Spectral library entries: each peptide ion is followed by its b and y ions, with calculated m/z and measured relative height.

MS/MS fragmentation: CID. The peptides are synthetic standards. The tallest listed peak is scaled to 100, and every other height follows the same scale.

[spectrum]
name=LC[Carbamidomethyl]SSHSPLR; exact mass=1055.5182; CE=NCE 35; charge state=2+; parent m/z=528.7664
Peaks
#1 175.119/6 = y1
#2 236.648/1 = y4(2+)
#3 274.122/20 = b2
#4 288.203/1 = y2
#5 305.177/3 = y5(2+)
#6 336.642/1 = b6(2+)
#7 348.693/2 = y6(2+)
#8 361.154/4 = b3
#9 385.169/28 = b7(2+)
#10 385.256/28 = y3
#11 392.209/12 = y7(2+)
#12 441.711/3 = b8(2+)
#13 448.186/2 = b4
#14 472.224/100 = y8(2+)
#15 472.288/100 = y4
#16 585.245/15 = b5
#17 609.347/25 = y5
#18 672.277/15 = b6
#19 696.379/21 = y6
#20 769.330/1 = b7
#21 783.411/94 = y7
#22 882.414/9 = b8
#23 943.441/3 = y8

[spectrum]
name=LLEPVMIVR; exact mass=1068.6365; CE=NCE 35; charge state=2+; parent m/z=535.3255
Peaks
#1 175.119/2 = y1
#2 227.175/34 = b2
#3 274.187/12 = y2
#4 309.194/2 = y5(2+)
#5 356.218/30 = b3
#6 357.720/5 = y6(2+)
#7 387.271/5 = y3
#8 422.241/21 = y7(2+)
#9 453.271/1 = b4
#10 478.784/2 = y8(2+)
#11 518.312/5 = y4
#12 552.339/8 = b5
#13 617.380/2 = y5
#14 683.380/2 = b6
#15 714.433/100 = y6
#16 796.464/3 = b7
#17 843.476/63 = y7
#18 895.532/2 = b8
#19 956.560/1 = y8

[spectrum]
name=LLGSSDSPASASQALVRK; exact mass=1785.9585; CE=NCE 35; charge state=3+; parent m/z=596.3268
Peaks
#1 227.175/5 = b2
#2 258.187/1 = y4(2+)
#3 284.197/1 = b3
#4 303.214/1 = y2
#5 357.735/1 = y6(2+)
#6 371.229/1 = b4
#7 401.251/1 = y7(2+)
#8 402.282/1 = y3
#9 458.261/1 = b5
#10 480.285/1 = y9(2+)
#11 515.366/2 = y4
#12 515.804/2 = y10(2+)
#13 564.330/2 = y11(2+)
#14 573.288/1 = b6
#15 586.404/2 = y5
#16 607.846/3 = y12(2+)
#17 660.320/1 = b7
#18 665.360/6 = y13(2+)
#19 708.876/4 = y14(2+)
#20 714.462/1 = y6
#21 752.392/6 = y15(2+)
#22 757.373/1 = b8
#23 780.902/100 = y16(2+)
#24 801.494/1 = y7
#25 820.934/1 = b17(2+)
#26 828.410/1 = b9
#27 837.444/6 = y17(2+)
#28 872.531/1 = y8
#29 915.442/1 = b10
#30 959.563/1 = y9
#31 986.479/1 = b11
#32 1030.600/1 = y10
#33 1127.653/1 = y11
#34 1201.570/1 = b13

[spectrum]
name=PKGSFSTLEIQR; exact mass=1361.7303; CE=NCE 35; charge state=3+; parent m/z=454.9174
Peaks
#1 142.092/1 = b3(2+)
#2 152.092/1 = y2(2+)
#3 175.119/8 = y1
#4 208.634/4 = y3(2+)
#5 226.155/2 = b2
#6 259.142/1 = b5(2+)
#7 273.156/3 = y4(2+)
#8 283.176/1 = b3
#9 302.658/1 = b6(2+)
#10 303.178/20 = y2
#11 329.698/22 = y5(2+)
#12 353.182/8 = b7(2+)
#13 370.208/2 = b4
#14 380.222/7 = y6(2+)
#15 409.724/25 = b8(2+)
#16 416.262/54 = y3
#17 423.738/2 = y7(2+)
#18 474.245/24 = b9(2+)
#19 497.272/1 = y8(2+)
#20 517.277/6 = b5
#21 530.787/10 = b10(2+)
#22 545.304/100 = y4
#23 569.299/1 = y10(2+)
#24 594.817/5 = b11(2+)
#25 604.309/11 = b6
#26 633.346/1 = y11(2+)
#27 658.388/19 = y5
#28 705.357/14 = b7
#29 759.436/4 = y6
#30 818.441/6 = b8
#31 846.468/1 = y7
#32 947.483/3 = b9
#33 1060.567/1 = b10
#34 1080.568/1 = y9

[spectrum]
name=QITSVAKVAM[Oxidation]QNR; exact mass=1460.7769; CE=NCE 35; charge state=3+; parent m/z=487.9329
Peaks
#1 145.085/1 = y2(2+)
#2 175.119/1 = y1
#3 209.114/1 = y3(2+)
#4 242.150/4 = b2
#5 282.632/1 = y4(2+)
#6 289.162/1 = y2
#7 318.150/3 = y5(2+)
#8 343.198/1 = b3
#9 364.719/1 = b7(2+)
#10 367.684/5 = y6(2+)
#11 414.253/2 = b8(2+)
#12 417.220/4 = y3
#13 430.230/1 = b4
#14 431.732/13 = y7(2+)
#15 449.771/2 = b9(2+)
#16 467.250/100 = y8(2+)
#17 516.785/20 = y9(2+)
#18 523.289/1 = b10(2+)
#19 529.298/1 = b5
#20 560.301/27 = y10(2+)
#21 564.256/8 = y4
#22 587.318/1 = b11(2+)
#23 600.335/3 = b6
#24 610.824/93 = y11(2+)
#25 635.293/10 = y5
#26 644.340/2 = b12(2+)
#27 667.366/3 = y12(2+)
#28 728.430/1 = b7
#29 734.361/5 = y6
#30 827.499/1 = b8
#31 862.456/1 = y7
#32 898.536/1 = b9
#33 933.493/1 = y8
#34 1032.562/1 = y9

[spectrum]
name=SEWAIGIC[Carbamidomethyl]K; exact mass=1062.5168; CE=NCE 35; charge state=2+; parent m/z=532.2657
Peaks
#1 217.082/28 = b2
#2 239.128/1 = y4(2+)
#3 295.670/1 = y5(2+)
#4 307.143/16 = y2
#5 331.189/1 = y6(2+)
#6 403.161/20 = b3
#7 420.228/9 = y3
#8 424.228/50 = y7(2+)
#9 474.198/32 = b4
#10 477.249/75 = y4
#11 488.750/2 = y8(2+)
#12 587.282/39 = b5
#13 590.333/36 = y5
#14 644.304/7 = b6
#15 661.370/37 = y6
#16 757.388/13 = b7
#17 847.449/100 = y7
#18 917.419/9 = b8
#19 976.492/1 = y8

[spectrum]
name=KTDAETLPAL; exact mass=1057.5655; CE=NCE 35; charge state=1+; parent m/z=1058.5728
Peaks
#1 300.192/1 = y3
#2 345.177/1 = b3
#3 413.276/1 = y4
#4 416.214/1 = b4
#5 514.324/1 = y5
#6 545.257/7 = b5
#7 643.366/1 = y6
#8 646.304/3 = b6
#9 714.403/2 = y7
#10 759.388/100 = b7
#11 829.430/1 = y8
#12 856.441/3 = b8
#13 927.478/14 = b9
#14 930.478/1 = y9

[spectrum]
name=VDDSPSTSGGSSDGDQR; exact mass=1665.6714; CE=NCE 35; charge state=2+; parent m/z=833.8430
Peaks
#1 303.178/61 = y2
#2 330.130/10 = b3
#3 417.162/16 = b4
#4 418.204/9 = y3
#5 475.226/61 = y4
#6 514.214/7 = b5
#7 577.239/6 = y12(2+)
#8 590.253/25 = y5
#9 601.246/7 = b6
#10 625.766/67 = y13(2+)
#11 669.282/24 = y14(2+)
#12 677.285/34 = y6
#13 702.294/19 = b7
#14 726.795/24 = y15(2+)
#15 764.317/31 = y7
#16 784.309/76 = y16(2+)
#17 789.326/53 = b8
#18 821.338/44 = y8
#19 846.348/7 = b9
#20 878.360/100 = y9
#21 965.392/65 = y10
#22 990.401/18 = b11
#23 1066.440/44 = y11
#24 1077.433/1 = b12
#25 1153.472/19 = y12
#26 1192.460/24 = b13
#27 1249.481/5 = b14
#28 1250.524/93 = y13
#29 1337.556/21 = y14
#30 1364.508/94 = b15
#31 1492.567/5 = b16